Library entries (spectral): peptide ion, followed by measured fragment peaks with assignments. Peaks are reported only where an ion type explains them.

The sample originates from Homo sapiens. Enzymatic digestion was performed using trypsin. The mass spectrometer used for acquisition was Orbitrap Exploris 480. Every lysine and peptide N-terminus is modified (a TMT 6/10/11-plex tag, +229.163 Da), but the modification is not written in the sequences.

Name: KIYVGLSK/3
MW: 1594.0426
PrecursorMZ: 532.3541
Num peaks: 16
136.076 259 immonium Y
230.170 999 cleaved tag
376.275 120 y1
463.308 210 y2
559.434 348 a1
587.427 479 b1
633.413 378 y4
672.516 395 a2
700.511 376 b2
732.481 193 y5
835.579 438 a3
863.575 397 b3
895.547 186 y6
934.648 106 a4
962.638 182 b4
1019.665 317 b5
Probability correct: 0.99

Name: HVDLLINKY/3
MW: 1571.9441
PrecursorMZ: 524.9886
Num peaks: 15
136.076 51 immonium Y
230.170 311 cleaved tag
339.233 26 a1
367.229 198 b1
466.297 52 b2
472.307 51 internal NK
539.338 73 y2
581.323 999 b3
636.356 36 y3-NH3
653.381 170 y3
666.412 54 a4
694.408 263 b4
766.464 62 y4
779.497 26 a5
807.492 68 b5
Probability correct: 0.99